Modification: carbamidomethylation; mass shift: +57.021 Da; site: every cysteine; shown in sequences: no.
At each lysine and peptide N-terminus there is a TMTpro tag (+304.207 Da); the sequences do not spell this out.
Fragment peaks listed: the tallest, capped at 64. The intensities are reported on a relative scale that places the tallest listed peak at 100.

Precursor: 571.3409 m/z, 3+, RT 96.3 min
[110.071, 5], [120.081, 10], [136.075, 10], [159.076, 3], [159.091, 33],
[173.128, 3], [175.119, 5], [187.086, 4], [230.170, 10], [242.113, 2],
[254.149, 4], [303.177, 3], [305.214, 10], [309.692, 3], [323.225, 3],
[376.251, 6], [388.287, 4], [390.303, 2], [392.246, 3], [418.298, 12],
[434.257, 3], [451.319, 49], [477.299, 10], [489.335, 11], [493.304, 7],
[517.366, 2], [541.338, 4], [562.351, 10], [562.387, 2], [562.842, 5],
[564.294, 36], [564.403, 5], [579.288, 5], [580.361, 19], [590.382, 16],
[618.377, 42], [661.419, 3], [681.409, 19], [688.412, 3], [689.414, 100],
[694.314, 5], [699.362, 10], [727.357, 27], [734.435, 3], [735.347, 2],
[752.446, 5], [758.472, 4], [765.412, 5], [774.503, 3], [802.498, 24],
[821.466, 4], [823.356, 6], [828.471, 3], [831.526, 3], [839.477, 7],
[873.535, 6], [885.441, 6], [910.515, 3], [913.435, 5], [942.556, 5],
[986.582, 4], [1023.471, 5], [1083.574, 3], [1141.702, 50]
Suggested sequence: LAEALASATEK
Estimated probability: 99%
Modified residues: only the fixed ones
Chemical formula: C63[13C]14H132N14[15N]4O24
Precursor error: -0.2 ppm
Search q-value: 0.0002
From protein: Tudor-interacting repair regulator protein (Nudt16l1, Q8VHN8)
Order taken from the database: none
Assigned peaks:
451.319 y1
580.361 y2
681.409 y3
752.446 y4
839.477 y5
910.515 y6
418.298 b1
489.335 b2
618.377 b3
689.414 b4
802.498 b5
873.535 b6
562.351 y2-H2O
734.435 y4-H2O
821.466 y5-H2O
942.556 b7-H2O
390.303 a1
590.382 a3
661.419 a4
774.503 a5
159.076 int(AS)
305.214 intact tag

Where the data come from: The sample was obtained from Mus musculus. Experimental condition: material: chondrocytes; extract: total protein (unenriched); fraction: 12. The proteins were cleaved with trypsin. Data acquired on Orbitrap Fusion Lumos.